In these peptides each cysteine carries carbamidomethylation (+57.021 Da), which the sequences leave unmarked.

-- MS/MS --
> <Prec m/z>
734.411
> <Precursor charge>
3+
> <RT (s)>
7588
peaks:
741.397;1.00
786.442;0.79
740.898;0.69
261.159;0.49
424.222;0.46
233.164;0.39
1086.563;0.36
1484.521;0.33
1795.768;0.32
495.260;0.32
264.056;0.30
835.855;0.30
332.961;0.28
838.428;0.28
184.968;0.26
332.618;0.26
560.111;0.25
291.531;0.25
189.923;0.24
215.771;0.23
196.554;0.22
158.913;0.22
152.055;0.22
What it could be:
#1 LFYLALPPTVYHPVSTNIR, fairly confident
Modifications: none
Molecular formula: C106H161N25O26
From protein: Glucose-6-phosphate 1-dehydrogenase (G6PD, A0A671XWC8)
Protein positions: 162-180
Measured neutral mass: 2200.211 Da
Fragment assignments: 786.442 (y7); 1086.563 (y9 +YH); 740.898 (y13²⁺); 261.159 (b2 +LF); 424.222 (b3 +Y); 233.164 (a2); 495.260 (int FYLA); 741.397 (y13²⁺+i)

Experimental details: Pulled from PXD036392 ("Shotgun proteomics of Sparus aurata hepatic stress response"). Source species: Sparus aurata. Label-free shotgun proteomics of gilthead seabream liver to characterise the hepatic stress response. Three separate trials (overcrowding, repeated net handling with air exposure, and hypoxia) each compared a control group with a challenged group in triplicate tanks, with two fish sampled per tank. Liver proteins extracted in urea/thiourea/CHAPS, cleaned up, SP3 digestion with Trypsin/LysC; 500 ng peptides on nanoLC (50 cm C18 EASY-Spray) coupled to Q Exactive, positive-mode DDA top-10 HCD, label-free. Digestion: trypsin. The instrument was Q Exactive.